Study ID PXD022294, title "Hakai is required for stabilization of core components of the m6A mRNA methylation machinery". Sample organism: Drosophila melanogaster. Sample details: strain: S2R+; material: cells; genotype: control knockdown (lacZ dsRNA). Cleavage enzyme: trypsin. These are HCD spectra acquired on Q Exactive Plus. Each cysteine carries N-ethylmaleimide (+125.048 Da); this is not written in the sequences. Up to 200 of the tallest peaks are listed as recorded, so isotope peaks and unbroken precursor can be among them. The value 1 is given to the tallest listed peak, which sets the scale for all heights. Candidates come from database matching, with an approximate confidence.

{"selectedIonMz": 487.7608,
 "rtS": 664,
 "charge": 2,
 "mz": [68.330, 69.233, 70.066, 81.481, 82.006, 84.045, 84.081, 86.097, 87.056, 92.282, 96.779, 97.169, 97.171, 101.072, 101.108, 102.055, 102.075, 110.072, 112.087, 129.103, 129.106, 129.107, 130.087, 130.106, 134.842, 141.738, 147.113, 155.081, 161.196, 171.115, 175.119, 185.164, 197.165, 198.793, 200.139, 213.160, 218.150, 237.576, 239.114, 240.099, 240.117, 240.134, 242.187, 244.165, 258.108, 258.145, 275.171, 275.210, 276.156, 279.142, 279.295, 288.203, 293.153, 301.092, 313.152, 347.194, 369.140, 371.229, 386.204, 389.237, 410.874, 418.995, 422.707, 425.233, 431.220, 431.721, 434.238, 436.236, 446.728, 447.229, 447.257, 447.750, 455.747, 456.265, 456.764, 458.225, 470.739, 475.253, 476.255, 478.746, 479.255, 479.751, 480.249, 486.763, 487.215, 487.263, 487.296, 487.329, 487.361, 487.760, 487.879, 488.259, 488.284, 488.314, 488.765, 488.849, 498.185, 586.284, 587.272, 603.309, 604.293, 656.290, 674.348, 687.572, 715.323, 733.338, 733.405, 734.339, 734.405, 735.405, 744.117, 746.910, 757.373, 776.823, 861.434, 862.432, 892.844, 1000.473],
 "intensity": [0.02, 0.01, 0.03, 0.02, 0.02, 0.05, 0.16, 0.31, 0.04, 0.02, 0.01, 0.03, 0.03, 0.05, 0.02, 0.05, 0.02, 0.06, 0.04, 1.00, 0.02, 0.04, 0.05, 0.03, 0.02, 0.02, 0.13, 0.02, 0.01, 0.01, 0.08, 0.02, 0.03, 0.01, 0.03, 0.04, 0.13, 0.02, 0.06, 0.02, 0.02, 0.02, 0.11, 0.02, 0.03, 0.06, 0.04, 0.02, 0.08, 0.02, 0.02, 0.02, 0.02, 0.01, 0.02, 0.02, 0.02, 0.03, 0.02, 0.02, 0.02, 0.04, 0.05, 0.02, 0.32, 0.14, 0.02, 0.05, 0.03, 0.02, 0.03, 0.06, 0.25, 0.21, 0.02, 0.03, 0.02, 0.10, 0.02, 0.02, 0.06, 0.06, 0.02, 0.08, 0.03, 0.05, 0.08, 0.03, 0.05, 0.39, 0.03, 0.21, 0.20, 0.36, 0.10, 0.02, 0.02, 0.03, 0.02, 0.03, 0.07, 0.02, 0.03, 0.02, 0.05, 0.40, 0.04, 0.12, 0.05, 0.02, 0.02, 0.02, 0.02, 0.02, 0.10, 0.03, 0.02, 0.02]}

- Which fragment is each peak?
  84.045 -> immonium E-H2O, 84.081 -> immonium K-NH3, 86.097 -> immonium L/I, 101.072 -> immonium Q, 101.108 -> immonium K, 102.055 -> immonium E, 129.103 -> y1-H2O, 130.087 -> y1-NH3, 147.113 -> y1, 200.139 -> y2-H2O, 218.150 -> y2, 242.187 -> b2, 347.194 -> y3, 371.229 -> b3, 422.707 -> y7-NH3 2+, 431.220 -> y7 2+, 431.721 -> y7 2+ isotope, 458.225 -> y4-NH3, 475.253 -> y4, 476.255 -> y4 isotope, 487.760 -> precursor 2+, 488.259 -> precursor 2+ isotope, 488.765 -> precursor 2+ 2nd isotope, 586.284 -> y5-H2O, 587.272 -> y5-NH3, 604.293 -> y5, 715.323 -> y6-H2O, 733.338 -> y6, 734.339 -> y6 isotope, 757.373 -> b6, 861.434 -> y7, 862.432 -> y7 isotope

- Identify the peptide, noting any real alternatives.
  IKEEQEAK [0.99]

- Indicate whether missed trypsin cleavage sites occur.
  1, C-terminal to K2.

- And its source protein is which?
  Spectrin beta chain (beta-Spec, Q00963), residues 2103 to 2110; it is shared, with other genes numbering 1.

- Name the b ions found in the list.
  b2, b3 and b6.